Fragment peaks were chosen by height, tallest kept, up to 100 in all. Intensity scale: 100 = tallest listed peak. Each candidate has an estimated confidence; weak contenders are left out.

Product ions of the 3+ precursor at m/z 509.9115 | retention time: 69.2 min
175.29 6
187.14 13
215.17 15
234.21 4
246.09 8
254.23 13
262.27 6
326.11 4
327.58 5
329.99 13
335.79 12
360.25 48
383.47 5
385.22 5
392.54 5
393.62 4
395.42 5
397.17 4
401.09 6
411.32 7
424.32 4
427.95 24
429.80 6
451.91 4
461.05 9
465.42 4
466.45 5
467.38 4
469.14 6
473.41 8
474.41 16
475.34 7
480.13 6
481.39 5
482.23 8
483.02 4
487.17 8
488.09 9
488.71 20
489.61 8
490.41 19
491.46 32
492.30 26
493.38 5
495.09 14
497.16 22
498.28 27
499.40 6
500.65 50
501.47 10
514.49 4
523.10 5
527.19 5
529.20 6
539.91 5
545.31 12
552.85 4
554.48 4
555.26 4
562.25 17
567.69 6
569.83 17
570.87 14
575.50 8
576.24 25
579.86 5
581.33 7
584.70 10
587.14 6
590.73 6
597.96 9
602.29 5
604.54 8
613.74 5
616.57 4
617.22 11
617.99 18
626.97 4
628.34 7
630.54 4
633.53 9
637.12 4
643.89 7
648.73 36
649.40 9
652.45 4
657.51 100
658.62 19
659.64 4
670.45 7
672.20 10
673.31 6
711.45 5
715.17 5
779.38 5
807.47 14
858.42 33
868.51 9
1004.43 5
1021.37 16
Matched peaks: 187.14 a2; 215.17 b2; 246.09 y2; 254.23 y4(2+); 335.79 y5(2+); 360.25 y3; 401.09 b3; 584.70 b9(2+); 657.51 y10(2+); 670.45 y5; 858.42 b7; 1021.37 b8
Peptide call: TIWIDDNYFNAR
Confidence: 0.99
Modified residues: none
Chemical formula: C70H98N18O21
Calculated mass: 1526.7154 Da
Precursor mass error: -1.8 ppm
Explained intensity: 25%
Cleavages seen: 6 of 11
Protein: DNA-binding response regulator (rprY, A0A0P0FLG5)
Location: 184-195
Protein's organism: Bacteroides thetaiotaomicron
Measured neutral mass: 1526.713 Da
Order taken from the database: T1-I2, I4-N7, A11-R12

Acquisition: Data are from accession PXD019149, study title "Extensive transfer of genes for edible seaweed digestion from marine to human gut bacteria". The sample is from Bacteroides thetaiotaomicron. The sample: strain: 3731. Digest: trypsin. The instrument in this experiment was LTQ Orbitrap Classic; ions were fragmented by CID. MS2 resolution: low (0.5 m/z tolerance).